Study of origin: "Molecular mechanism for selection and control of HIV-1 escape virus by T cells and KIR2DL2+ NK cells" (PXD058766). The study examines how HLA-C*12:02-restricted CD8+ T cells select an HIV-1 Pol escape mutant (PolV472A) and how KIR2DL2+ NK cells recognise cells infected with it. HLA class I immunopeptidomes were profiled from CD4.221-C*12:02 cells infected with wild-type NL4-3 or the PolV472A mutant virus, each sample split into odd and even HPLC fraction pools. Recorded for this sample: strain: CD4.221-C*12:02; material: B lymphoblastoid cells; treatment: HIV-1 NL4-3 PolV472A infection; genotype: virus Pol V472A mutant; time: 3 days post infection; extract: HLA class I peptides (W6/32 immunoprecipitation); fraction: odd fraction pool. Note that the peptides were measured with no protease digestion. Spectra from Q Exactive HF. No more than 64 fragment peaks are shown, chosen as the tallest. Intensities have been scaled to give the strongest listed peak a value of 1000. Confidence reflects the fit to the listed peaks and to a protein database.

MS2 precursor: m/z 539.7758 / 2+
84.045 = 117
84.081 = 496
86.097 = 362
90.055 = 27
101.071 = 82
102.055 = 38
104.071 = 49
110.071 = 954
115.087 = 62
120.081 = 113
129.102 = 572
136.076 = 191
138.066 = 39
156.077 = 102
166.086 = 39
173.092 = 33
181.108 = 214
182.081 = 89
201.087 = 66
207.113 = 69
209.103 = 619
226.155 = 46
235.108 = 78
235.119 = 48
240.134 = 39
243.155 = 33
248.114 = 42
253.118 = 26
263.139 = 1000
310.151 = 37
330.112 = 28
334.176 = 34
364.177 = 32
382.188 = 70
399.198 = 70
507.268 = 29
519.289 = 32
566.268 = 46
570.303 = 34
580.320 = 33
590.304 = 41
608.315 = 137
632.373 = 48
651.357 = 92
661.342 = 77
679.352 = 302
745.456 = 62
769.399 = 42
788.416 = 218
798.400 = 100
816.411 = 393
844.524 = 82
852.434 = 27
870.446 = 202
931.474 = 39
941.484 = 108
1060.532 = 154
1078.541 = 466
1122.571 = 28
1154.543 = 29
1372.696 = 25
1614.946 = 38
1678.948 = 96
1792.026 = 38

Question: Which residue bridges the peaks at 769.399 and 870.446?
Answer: That is a gap of 101.047, so it matches threonine (T) (residue mass 101.048).

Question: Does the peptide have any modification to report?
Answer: No modifications to list.

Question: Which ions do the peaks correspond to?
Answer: 84.045 is imm Q-NH3, 86.097 is imm L/I, 101.071 is imm Q, 110.071 is imm H, 120.081 is imm F, 166.086 is y1, 173.092 is AT internal, 181.108 is a2, 209.103 is b2, 235.119 is HP internal, 263.139 is y2, 310.151 is b3, 382.188 is y3-H2O, 566.268 is b6, 570.303 is y5, 651.357 is a7, 661.342 is b7-H2O, 679.352 is b7, 769.399 is y7, 788.416 is a8, 798.400 is b8-H2O, 816.411 is b8, 852.434 is y8-H2O, 870.446 is y8, 941.484 is y9, 1078.541 is p

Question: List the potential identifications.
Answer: HATAQGLHPF - 0.99

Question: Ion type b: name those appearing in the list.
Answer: b2, b3, b6, b7 and b8.